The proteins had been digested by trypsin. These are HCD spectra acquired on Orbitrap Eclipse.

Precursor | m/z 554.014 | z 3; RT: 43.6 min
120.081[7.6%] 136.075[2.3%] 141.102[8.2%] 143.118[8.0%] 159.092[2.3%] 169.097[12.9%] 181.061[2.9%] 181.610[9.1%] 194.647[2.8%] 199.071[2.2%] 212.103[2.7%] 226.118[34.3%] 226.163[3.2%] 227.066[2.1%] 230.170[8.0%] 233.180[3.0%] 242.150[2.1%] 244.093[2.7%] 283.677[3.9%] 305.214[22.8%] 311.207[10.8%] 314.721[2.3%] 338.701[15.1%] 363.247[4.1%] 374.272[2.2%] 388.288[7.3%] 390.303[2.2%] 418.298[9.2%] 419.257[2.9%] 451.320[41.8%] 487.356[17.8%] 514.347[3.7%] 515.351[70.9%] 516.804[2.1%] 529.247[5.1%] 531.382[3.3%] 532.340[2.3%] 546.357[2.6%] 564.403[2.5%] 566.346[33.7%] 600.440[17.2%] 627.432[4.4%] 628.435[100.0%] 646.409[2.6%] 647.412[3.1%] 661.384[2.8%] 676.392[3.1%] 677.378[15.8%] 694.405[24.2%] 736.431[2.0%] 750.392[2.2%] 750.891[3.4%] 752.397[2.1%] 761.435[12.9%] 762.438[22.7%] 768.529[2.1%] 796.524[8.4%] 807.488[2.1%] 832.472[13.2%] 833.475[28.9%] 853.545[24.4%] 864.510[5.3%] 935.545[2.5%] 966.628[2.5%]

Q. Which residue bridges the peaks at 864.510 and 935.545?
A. The difference is 71.035, which corresponds to alanine (A), residue mass 71.037.

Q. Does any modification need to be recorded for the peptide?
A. Yes, it carries a TMTpro tag on the N-terminus and a TMTpro tag on K10.

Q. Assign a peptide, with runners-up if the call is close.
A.
1) (tmtpro)-PLLPAGIQDK(tmtpro) [99%]

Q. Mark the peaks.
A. internal-PA-28 (141.102), internal-PA (169.097), internal-PAG (226.118), y1(2+) (226.163), internal-IQ (242.150), internal-QD (244.093), y2(2+) (283.677), whole tag (305.214), y3-18(2+) (338.701), a1 (374.272), y1 (451.320), a2 (487.356), b2 (515.351), y7(2+) (516.804), y2 (566.346), a3 (600.440), b3 (628.435), y3-18 (676.392), y3-17 (677.378), y3 (694.405), a5 (768.529), b5 (796.524), y4 (807.488), b6 (853.545), y5 (864.510), y6 (935.545), b7 (966.628)

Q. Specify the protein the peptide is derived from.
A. Mitofusin-1 (MFN1, Q8IWA4), residues 482 to 491.